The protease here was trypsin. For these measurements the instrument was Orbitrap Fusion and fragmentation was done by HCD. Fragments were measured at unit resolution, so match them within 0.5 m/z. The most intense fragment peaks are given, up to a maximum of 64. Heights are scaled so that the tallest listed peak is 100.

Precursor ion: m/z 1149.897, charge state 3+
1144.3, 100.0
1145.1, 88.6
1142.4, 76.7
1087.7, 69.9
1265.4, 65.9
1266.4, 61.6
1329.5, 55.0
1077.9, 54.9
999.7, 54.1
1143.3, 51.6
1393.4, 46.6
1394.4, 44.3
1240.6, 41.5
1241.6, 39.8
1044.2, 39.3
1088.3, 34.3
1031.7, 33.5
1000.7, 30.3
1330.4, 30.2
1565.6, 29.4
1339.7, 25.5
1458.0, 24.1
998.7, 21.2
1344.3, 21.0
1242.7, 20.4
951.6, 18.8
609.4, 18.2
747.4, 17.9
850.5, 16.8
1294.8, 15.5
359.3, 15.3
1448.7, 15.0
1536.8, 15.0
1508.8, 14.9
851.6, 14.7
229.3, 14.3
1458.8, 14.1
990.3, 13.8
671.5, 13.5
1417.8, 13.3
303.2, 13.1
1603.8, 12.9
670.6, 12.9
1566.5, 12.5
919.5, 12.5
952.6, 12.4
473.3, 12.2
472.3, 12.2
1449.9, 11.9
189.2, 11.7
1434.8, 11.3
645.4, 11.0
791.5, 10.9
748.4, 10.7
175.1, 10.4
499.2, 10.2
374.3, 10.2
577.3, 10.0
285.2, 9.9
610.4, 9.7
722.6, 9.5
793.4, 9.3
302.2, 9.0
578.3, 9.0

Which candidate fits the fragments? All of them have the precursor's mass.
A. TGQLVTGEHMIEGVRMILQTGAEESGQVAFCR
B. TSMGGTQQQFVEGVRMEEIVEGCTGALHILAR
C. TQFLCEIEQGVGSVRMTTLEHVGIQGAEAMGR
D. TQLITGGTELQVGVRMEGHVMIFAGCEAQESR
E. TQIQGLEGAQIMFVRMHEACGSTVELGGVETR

The answer is TSMGGTQQQFVEGVRMEEIVEGCTGALHILAR, option B.

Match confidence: 0.99
Fragment assignments:
175.1 → y1+
359.3 → y3+
472.3 → y4+
609.4 → y5+
722.6 → y6+
793.4 → y7+
850.5 → y8+
951.6 → y9+
1240.6 → y12+
1339.7 → y13+
670.6 → y13++
999.7 → y18++
1077.9 → y20++
1142.4 → y21++
1265.4 → y23++
1329.5 → y24++
1393.4 → y25++
1087.7 → y30+++
189.2 → b2+
919.5 → b9+
1294.8 → b12+
998.7 → b18++
1434.8 → y14-H2O+
302.2 → b3-H2O+
645.4 → b7-H2O+
791.5 → b8+ or y15++
1144.3 → p-H2O+++
610.4 → y5+ 13C
952.6 → y9+ 13C
1241.6 → y12+ 13C